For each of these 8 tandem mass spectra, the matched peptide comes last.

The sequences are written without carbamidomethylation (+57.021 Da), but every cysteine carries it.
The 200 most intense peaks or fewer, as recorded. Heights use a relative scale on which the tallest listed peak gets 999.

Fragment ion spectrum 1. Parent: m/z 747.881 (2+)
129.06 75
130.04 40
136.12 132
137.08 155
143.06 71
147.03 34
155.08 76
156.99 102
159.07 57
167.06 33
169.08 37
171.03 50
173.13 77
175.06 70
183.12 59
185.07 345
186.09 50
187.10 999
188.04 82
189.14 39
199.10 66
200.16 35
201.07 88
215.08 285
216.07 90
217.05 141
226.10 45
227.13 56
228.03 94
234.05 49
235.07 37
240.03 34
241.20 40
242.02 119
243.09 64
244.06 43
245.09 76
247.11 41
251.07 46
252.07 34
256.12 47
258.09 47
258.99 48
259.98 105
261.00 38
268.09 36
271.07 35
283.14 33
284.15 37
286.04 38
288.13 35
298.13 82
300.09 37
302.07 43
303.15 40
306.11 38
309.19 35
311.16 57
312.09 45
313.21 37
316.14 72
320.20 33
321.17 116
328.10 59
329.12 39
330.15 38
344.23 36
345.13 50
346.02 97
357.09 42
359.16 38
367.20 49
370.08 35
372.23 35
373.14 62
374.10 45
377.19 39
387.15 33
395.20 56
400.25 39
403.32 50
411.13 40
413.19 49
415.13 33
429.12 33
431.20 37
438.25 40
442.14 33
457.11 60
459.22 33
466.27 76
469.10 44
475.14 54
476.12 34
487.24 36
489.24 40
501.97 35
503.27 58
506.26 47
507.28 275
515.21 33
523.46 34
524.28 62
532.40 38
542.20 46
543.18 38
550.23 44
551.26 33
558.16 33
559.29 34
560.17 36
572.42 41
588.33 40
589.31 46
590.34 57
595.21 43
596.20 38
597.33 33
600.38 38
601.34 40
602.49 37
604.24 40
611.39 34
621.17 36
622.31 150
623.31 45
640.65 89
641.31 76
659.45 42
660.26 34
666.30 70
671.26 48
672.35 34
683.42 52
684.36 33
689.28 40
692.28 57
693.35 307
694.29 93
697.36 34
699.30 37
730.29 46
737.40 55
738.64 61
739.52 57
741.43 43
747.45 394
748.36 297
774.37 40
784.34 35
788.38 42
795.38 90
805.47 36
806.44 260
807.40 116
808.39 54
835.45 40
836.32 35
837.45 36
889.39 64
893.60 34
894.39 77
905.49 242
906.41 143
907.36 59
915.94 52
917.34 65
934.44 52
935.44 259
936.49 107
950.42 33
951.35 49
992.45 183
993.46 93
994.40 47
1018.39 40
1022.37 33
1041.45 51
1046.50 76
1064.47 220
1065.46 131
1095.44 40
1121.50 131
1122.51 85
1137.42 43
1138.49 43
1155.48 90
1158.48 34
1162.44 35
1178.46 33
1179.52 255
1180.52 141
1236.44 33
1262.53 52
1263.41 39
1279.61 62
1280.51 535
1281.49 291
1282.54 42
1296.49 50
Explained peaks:
imm. W	159.07
y1	185.07
a2	187.10
b2	215.08
a3	288.13
b3-H2O	298.13
b3	316.14
y2	321.17
b4-H2O	413.19
b4	431.20
y3	507.28
b5-H2O	542.20
b5	560.17
y4	622.31
y4 iso1	623.31
b6-H2O	671.26
b6	689.28
y5	693.35
y5 iso1	694.29
b7-H2O	784.34
y6-H2O	788.38
y6	806.44
y6 iso1	807.40
y7	935.44
y7 iso1	936.49
y8-H2O	1046.50
y8	1064.47
y8 iso1	1065.46
y9	1179.52
y9 iso1	1180.52
y10-H2O	1262.53
y10-H2O iso1	1263.41
y10	1280.51
y10 iso1	1281.49
First choice: TLTDEELADWK[Label:13C(6)15N(2)]R[Label:13C(6)15N(4)] [99%]
PTMs: a heavy SILAC label on K11 and a heavy SILAC label on R12
Cleavages seen: 10 of 11
Organism: Homo sapiens
Neutral mass: 1493.747 Da
Residues whose order the peaks leave open: T1-L2

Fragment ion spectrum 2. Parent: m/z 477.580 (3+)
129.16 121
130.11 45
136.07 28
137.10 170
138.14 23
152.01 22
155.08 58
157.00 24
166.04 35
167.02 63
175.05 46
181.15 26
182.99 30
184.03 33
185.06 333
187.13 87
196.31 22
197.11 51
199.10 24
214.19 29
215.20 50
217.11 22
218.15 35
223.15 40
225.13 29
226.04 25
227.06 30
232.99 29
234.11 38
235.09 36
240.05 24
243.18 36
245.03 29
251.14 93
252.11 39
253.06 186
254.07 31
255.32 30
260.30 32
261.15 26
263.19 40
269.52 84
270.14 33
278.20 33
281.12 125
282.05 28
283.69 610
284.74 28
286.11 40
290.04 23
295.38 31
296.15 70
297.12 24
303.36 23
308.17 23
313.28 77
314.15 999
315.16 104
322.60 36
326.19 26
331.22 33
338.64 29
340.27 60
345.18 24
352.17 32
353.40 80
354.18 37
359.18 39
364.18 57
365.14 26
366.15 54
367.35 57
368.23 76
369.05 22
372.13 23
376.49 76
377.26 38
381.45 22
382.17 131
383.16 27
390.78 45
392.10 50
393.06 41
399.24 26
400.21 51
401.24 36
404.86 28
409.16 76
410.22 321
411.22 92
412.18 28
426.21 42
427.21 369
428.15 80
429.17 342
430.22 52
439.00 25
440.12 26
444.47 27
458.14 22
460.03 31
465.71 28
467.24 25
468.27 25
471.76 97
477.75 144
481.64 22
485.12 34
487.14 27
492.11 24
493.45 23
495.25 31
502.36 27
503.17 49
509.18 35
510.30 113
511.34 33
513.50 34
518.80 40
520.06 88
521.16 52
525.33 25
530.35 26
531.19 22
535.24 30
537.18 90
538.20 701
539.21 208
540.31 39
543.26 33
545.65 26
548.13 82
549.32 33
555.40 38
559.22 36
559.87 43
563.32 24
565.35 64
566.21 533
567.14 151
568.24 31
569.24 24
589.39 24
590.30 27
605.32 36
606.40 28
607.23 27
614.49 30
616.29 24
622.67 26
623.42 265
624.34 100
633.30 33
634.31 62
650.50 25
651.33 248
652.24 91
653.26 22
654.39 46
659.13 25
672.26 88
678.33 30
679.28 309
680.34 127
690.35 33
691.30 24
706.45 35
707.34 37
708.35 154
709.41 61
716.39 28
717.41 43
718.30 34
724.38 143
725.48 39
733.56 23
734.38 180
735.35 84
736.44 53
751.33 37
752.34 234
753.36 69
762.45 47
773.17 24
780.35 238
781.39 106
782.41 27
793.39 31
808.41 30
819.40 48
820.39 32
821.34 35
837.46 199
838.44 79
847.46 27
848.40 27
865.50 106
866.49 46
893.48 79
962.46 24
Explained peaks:
y1	185.06
a2	253.06
b4^2+	269.52
b2	281.12
y4^2+	283.69
y2	314.15
b3	410.22
b3 iso1	411.22
y3	429.17
y3 iso1	430.22
prec-H2O^3+	471.76
b4	538.20
b4 iso1	539.21
y4	566.21
y4 iso1	567.14
b5	651.33
b5 iso1	652.24
y5	679.28
y5 iso1	680.34
b6-H2O	734.38
b6-H2O iso1	735.35
b6	752.34
b6 iso1	753.36
y6	780.35
y6 iso1	781.39
b7	865.50
b7 iso1	866.49
y7	893.48
First choice: R[Label:13C(6)15N(4)]NEQLTLHDER[Label:13C(6)15N(4)] [99%]
PTMs: a heavy SILAC label on R1 and a heavy SILAC label on R11
Cleavages seen: 9 of 10
Organism: Homo sapiens
Neutral mass: 1429.718 Da
Residues whose order the peaks leave open: R1-N2

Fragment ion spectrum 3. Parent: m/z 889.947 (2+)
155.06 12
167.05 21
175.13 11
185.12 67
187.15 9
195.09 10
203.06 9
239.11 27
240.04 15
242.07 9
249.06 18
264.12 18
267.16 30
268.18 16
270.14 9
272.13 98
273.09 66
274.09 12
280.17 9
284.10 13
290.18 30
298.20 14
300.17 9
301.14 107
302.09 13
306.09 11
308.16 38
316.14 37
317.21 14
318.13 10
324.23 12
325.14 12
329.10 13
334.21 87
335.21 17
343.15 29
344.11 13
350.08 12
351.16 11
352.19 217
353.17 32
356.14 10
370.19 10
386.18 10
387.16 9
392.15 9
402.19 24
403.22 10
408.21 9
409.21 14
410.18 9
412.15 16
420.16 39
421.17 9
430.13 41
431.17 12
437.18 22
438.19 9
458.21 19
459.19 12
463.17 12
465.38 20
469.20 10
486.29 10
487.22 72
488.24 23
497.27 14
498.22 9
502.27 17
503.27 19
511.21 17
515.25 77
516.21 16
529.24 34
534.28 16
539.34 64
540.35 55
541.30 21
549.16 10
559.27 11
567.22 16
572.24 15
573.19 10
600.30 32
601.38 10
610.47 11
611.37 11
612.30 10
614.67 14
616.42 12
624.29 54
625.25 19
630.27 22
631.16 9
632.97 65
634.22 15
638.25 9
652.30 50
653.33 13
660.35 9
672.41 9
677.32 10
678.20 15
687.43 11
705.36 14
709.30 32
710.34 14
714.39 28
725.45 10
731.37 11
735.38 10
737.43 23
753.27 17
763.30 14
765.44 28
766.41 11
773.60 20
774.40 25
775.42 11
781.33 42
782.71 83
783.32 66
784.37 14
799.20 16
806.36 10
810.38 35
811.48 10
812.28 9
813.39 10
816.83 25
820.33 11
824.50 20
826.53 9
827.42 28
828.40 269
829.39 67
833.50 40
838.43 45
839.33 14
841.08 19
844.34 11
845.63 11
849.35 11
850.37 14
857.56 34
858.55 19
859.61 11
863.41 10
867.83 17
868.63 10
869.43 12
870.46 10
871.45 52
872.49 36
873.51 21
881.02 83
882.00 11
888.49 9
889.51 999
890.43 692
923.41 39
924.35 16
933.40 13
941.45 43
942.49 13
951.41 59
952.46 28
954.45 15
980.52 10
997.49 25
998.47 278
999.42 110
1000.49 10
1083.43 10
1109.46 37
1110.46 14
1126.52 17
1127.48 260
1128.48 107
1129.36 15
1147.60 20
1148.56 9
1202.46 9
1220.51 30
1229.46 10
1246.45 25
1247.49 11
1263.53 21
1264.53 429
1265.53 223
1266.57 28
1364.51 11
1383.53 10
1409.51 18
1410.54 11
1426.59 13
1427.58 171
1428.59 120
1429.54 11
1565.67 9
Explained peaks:
y1-H2O	167.05
y1	185.12
a2	187.15
a3	324.23
b3-H2O	334.21
y3	343.15
b3	352.19
b3 iso1	353.17
a4	487.22
b4-H2O	497.27
y4-H2O	511.21
b4	515.25
b4 iso1	516.21
y4	529.24
a5	624.29
y5	630.27
y5 iso1	631.16
y11^2+	632.97
b5	652.30
b5 iso1	653.33
y6	731.37
b6-H2O	763.30
b6	781.33
y13^2+	782.71
b7-H2O	820.33
y7	828.40
y7 iso1	829.39
y14^2+	833.50
b7	838.43
b7 iso1	839.33
prec-H2O^2+	881.02
b8-H2O	933.40
y8	941.45
y8 iso1	942.49
b8	951.41
b8 iso1	952.46
y9-H2O	980.52
y9	998.47
y9 iso1	999.42
y10-H2O	1109.46
y10-H2O iso1	1110.46
y10	1127.48
y10 iso1	1128.48
y11	1264.53
y11 iso1	1265.53
y12	1427.58
y12 iso1	1428.59
First choice: LTHYHEGLPTTWGTR[Label:13C(6)15N(4)] [99%]
PTMs: a heavy SILAC label on R15
Cleavages seen: 13 of 14
Organism: Homo sapiens
Neutral mass: 1777.879 Da
Residues whose order the peaks leave open: G13-T14

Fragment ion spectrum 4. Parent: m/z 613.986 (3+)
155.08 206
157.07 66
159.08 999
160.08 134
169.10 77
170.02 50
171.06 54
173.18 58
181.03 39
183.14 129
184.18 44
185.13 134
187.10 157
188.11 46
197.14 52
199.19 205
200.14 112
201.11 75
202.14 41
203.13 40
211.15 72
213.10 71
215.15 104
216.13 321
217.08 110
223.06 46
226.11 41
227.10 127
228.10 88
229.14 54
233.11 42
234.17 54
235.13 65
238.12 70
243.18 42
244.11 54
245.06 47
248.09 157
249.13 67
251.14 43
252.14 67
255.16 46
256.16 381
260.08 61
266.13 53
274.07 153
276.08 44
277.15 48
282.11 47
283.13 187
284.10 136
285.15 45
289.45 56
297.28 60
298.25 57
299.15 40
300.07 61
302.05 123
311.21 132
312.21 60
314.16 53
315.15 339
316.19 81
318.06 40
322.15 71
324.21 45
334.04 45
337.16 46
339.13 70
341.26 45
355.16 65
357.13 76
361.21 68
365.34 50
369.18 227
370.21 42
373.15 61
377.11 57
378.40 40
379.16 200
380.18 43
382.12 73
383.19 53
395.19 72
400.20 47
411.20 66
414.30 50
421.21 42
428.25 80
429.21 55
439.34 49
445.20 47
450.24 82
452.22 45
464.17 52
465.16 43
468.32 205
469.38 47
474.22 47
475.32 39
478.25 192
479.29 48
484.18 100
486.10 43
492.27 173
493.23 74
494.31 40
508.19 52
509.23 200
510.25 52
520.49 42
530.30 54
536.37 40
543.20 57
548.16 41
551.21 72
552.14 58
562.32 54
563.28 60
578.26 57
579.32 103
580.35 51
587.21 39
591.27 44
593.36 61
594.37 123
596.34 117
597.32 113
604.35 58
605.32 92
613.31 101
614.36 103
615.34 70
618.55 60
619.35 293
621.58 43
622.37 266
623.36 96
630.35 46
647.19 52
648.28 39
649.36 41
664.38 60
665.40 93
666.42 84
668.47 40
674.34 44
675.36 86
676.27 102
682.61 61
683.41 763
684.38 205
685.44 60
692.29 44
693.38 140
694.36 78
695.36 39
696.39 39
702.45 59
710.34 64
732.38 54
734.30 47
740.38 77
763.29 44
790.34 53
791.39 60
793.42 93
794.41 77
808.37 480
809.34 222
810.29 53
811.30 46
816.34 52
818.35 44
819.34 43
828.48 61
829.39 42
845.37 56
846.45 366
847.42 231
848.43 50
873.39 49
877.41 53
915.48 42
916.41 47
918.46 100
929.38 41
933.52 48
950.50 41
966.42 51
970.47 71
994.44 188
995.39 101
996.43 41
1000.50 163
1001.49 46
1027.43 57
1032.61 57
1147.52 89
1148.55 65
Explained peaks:
y1	155.08
imm. W	159.08
y3^2+	185.13
b2-H2O	248.09
y2	256.16
b2	266.13
y3	369.18
y3 iso1	370.21
b3	395.19
y4	468.32
y4 iso1	469.38
b4	509.23
b4 iso1	510.25
b9^2+ or y5-NH3	579.32
y5	596.34
b5-NH3	605.32
b5	622.37
b5 iso1	623.36
y6-H2O or a6	665.40
b6-H2O	675.36
y6	683.41
y6 iso1	684.38
b6	693.38
b6 iso1	694.36
b7	808.37
b7 iso1	809.34
y7	846.45
y7 iso1	847.42
b8	994.44
b8 iso1	995.39
y8	1032.61
y9	1147.52
y9 iso1	1148.55
First choice: K[Label:13C(6)15N(2)]EENLADWYSQVITK[Label:13C(6)15N(2)] [99%]
PTMs: a heavy SILAC label on K1 and a heavy SILAC label on K15
Cleavages seen: 13 of 14
Organism: Homo sapiens
Neutral mass: 1838.936 Da
Residues whose order the peaks leave open: K1-E2

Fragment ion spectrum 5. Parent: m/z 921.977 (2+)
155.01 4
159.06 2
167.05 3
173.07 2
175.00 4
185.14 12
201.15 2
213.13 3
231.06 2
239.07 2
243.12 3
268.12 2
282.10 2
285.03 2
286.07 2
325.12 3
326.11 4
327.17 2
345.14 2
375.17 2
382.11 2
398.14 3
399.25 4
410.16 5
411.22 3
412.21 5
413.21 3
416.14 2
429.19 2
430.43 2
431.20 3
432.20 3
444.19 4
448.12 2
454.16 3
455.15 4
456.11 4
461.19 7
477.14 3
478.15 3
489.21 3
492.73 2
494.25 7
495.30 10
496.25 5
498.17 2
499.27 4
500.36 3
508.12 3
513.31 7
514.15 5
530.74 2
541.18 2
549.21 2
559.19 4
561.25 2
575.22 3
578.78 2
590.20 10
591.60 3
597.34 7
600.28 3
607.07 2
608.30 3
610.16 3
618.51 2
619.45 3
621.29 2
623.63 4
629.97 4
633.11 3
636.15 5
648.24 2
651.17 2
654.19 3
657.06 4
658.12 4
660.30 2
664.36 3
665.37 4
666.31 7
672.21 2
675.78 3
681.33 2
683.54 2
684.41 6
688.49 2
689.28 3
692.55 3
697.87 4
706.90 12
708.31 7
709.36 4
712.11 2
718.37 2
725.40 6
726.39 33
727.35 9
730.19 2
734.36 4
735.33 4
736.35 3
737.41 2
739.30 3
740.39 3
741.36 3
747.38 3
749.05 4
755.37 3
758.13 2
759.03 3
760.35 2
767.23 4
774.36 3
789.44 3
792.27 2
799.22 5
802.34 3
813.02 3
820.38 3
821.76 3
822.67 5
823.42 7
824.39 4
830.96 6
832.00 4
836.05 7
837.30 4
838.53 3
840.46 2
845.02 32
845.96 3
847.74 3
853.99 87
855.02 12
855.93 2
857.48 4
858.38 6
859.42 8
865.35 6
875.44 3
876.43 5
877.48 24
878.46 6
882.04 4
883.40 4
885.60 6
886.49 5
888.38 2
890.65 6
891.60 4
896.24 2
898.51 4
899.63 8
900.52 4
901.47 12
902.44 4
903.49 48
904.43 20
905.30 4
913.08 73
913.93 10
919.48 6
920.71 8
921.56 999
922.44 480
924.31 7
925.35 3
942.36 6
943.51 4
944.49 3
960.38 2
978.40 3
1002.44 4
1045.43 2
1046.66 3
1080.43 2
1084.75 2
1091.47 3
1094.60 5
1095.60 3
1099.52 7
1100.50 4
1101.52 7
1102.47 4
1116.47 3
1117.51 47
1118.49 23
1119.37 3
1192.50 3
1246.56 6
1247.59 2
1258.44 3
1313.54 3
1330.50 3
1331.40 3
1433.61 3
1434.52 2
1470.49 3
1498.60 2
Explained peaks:
b3	410.16
y3	431.20
y4	597.34
b11^2+	706.90
y5	726.39
y5 iso1	727.35
b6-H2O	734.36
y6-H2O	823.42
y6-H2O iso1	824.39
b13^2+	845.02
prec-H2O^2+	913.08
b9-H2O	1099.52
b9-H2O iso1	1100.50
b9	1117.51
b9 iso1	1118.49
b10	1246.56
b10 iso1	1247.59
First choice: R[Label:13C(6)15N(4)]NEQLTLHDER[Label:13C(6)15N(4)]FEK[Label:13C(6)15N(2)] [99%]
PTMs: a heavy SILAC label on R1, a heavy SILAC label on R11 and a heavy SILAC label on K14
Cleavages seen: 5 of 13
Organism: Homo sapiens
Neutral mass: 1841.939 Da
Residues whose order the peaks leave open: R1-E3, Q4-D9, F12-E13

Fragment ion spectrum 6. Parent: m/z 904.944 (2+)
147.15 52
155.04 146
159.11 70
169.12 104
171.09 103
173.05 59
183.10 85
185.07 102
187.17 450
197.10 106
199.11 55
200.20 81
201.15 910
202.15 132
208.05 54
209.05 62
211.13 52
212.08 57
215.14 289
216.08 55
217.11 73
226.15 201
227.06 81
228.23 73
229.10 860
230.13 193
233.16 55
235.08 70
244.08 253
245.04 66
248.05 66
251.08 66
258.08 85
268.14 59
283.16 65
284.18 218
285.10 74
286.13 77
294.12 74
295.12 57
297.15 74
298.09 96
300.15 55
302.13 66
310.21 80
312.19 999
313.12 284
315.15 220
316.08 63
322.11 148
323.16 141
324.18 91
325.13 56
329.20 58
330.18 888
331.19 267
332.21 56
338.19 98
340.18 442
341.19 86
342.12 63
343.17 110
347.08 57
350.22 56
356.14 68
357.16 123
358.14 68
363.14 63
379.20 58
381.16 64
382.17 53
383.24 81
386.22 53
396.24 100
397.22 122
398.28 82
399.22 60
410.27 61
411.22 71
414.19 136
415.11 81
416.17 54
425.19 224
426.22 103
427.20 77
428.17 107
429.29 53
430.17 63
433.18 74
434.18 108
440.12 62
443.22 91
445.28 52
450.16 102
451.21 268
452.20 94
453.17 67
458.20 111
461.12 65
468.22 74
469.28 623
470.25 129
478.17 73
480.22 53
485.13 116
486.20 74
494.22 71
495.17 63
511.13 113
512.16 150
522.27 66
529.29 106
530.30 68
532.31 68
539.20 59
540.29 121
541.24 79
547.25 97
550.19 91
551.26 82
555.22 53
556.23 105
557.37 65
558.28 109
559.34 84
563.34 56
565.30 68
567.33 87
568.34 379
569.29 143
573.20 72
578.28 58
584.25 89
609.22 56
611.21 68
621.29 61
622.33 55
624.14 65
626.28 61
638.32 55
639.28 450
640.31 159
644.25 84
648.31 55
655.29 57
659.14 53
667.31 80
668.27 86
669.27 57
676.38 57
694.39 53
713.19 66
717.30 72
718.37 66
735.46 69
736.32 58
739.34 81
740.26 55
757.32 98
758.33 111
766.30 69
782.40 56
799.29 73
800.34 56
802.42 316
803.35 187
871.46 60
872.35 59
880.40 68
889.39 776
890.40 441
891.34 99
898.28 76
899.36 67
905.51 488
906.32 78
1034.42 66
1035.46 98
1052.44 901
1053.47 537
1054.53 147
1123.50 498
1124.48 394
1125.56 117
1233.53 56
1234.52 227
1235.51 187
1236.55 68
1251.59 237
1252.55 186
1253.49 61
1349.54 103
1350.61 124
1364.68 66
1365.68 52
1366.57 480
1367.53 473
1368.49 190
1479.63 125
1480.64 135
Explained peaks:
y1	155.04
a2	201.15
b2-H2O	211.13
y2	226.15
b2	229.10
a3	302.13
b3-H2O	312.19
b3	330.18
y3	340.18
b4-H2O	425.19
b4	443.22
y4-H2O	451.21
y4	469.28
y4 iso1	470.25
b5-H2O	540.29
b5	558.28
y5	568.34
y5 iso1	569.29
y6-H2O	621.29
y6	639.28
y6 iso1	640.31
b6-H2O	668.27
b7-H2O	739.34
b7	757.32
y7	802.42
y7 iso1	803.35
y8-H2O	871.46
y8	889.39
y8 iso1	890.40
y9-NH3	1035.46
y9	1052.44
y9 iso1	1053.47
y10	1123.50
y10 iso1	1124.48
y11-H2O	1233.53
y11-NH3	1234.52
y11-NH3 iso1	1235.51
y11	1251.59
y11 iso1	1252.55
y12-NH3	1349.54
y12	1366.57
y12 iso1	1367.53
y13	1479.63
y13 iso1	1480.64
First choice: DLTLDQAYSYAVENAK[Label:13C(6)15N(2)] [99%]
PTMs: a heavy SILAC label on K16
Cleavages seen: 14 of 15
Organism: Homo sapiens
Neutral mass: 1807.873 Da
Residues whose order the peaks leave open: D1-L2

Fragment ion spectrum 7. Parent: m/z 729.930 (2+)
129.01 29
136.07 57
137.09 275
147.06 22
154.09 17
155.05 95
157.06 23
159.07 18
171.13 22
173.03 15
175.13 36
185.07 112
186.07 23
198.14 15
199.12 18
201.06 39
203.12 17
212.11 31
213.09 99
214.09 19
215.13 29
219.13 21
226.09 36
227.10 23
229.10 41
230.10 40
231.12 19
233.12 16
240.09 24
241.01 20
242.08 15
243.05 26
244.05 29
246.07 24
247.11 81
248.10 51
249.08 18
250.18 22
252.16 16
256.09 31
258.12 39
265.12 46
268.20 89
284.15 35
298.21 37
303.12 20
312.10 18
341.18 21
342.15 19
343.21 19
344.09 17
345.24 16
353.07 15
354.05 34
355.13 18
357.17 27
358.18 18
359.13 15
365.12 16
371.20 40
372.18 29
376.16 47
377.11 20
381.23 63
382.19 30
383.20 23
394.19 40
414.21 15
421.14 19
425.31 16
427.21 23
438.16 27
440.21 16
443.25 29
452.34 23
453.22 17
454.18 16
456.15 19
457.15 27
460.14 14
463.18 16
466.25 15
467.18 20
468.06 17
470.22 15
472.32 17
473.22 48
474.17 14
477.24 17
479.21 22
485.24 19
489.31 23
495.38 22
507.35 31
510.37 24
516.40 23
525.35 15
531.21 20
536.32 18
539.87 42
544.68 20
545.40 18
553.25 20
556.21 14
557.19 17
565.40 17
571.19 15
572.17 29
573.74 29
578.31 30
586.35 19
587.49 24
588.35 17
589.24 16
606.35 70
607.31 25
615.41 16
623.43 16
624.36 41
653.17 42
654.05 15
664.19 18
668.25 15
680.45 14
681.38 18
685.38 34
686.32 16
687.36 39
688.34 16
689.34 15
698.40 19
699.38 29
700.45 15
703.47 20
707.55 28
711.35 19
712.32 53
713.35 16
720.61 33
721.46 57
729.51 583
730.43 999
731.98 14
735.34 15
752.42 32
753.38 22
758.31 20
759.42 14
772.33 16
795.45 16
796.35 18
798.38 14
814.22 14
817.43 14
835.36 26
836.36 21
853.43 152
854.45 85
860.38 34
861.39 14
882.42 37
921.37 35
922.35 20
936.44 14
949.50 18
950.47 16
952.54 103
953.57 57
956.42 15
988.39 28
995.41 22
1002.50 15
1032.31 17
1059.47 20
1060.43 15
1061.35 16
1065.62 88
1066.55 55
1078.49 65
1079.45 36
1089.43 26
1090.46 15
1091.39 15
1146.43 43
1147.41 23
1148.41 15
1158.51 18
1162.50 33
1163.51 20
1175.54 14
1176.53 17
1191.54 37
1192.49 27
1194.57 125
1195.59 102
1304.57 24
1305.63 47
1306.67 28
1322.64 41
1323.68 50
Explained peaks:
y1-H2O	137.09
y1	155.05
b2-H2O	247.11
y2-H2O	250.18
b2	265.12
y2	268.20
b3-H2O	376.16
y3	381.23
b3	394.19
y7^2+	427.21
a4	479.21
b4-H2O	489.31
b4	507.35
y4	510.37
a5	578.31
b5	606.35
y5	624.36
y6-NH3	735.34
y6	752.42
b7-H2O	817.43
b7	835.36
y7	853.43
y7 iso1	854.45
b8	949.50
y8	952.54
y8 iso1	953.57
y9	1065.62
y9 iso1	1066.55
b9	1078.49
b9 iso1	1079.45
b10	1191.54
b10 iso1	1192.49
y10	1194.57
y10 iso1	1195.59
y11-NH3	1305.63
y11-NH3 iso1	1306.67
y11	1322.64
First choice: K[Label:13C(6)15N(2)]QELVTQNELLK[Label:13C(6)15N(2)] [99%]
PTMs: a heavy SILAC label on K1 and a heavy SILAC label on K12
Cleavages seen: 11 of 11
Organism: Homo sapiens
Neutral mass: 1457.845 Da
Residues whose order the peaks leave open: none

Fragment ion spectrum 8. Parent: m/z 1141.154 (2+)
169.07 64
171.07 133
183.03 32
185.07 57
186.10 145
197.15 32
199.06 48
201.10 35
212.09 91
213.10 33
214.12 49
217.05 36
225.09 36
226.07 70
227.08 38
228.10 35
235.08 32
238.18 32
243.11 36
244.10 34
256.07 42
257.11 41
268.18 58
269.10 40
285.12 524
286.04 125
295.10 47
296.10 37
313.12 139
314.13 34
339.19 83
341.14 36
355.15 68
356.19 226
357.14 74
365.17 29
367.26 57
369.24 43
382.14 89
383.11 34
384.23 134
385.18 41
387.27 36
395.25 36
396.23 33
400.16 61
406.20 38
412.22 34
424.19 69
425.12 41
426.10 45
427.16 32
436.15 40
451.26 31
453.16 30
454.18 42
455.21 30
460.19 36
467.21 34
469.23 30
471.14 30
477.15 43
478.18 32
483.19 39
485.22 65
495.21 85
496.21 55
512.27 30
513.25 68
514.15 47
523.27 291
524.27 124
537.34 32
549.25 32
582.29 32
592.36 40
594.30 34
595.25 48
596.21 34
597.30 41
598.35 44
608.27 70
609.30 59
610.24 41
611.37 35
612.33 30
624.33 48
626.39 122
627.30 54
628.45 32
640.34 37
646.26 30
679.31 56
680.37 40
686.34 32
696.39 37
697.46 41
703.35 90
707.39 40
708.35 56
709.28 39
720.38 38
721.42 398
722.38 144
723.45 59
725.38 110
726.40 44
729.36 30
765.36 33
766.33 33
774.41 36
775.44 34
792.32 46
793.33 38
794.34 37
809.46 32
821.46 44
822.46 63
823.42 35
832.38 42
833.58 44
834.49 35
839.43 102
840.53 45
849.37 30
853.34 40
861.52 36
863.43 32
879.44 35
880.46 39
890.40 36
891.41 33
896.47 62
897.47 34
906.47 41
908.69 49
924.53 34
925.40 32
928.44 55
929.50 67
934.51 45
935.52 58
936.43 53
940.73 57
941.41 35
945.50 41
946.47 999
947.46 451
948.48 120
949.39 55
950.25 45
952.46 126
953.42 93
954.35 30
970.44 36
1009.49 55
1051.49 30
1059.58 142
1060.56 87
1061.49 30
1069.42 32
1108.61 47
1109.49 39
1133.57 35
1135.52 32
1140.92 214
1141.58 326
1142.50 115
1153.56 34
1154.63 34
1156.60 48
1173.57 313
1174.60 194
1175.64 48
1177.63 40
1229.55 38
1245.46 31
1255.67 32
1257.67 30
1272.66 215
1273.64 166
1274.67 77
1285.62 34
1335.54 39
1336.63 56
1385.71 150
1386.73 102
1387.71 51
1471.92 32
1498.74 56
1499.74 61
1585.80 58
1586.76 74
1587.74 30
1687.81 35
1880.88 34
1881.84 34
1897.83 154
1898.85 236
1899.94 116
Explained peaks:
b2	171.07
y2	268.18
b3	285.12
y3	355.15
a4	356.19
b4	384.23
b4 iso1	385.18
y5	523.27
y5 iso1	524.27
b6	595.25
y6	624.33
b7-NH3	679.31
b7	696.39
y7-H2O	703.35
y7	721.42
y7 iso1	722.38
b8-H2O	765.36
b8-NH3	766.33
y8-NH3	832.38
y8	849.37
b9-NH3	879.44
b9	896.47
b9 iso1	897.47
y9-H2O	928.44
y9-NH3	929.50
y9	946.47
y9 iso1	947.46
b10	1009.49
y10	1059.58
y10 iso1	1060.56
b11	1108.61
b11 iso1	1109.49
y11-NH3	1156.60
y11	1173.57
y11 iso1	1174.60
y12-NH3	1255.67
y12	1272.66
y12 iso1	1273.64
y13	1385.71
y13 iso1	1386.73
y15	1585.80
First choice: VANVPNTSLLVNIPQPTPASLK[Label:13C(6)15N(2)] [99%]
PTMs: a heavy SILAC label on K22
Cleavages seen: 16 of 21
Organism: Homo sapiens
Neutral mass: 2280.293 Da
Residues whose order the peaks leave open: V1-A2, P5-N6, S8-L9, P18-A19, L21-K22

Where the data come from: Derived from Homo sapiens. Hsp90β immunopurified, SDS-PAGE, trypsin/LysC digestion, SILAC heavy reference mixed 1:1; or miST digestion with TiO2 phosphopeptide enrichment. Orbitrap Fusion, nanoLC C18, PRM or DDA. Instrument of acquisition: Orbitrap Fusion. Low-resolution MS/MS; allow 0.5 m/z on fragment masses.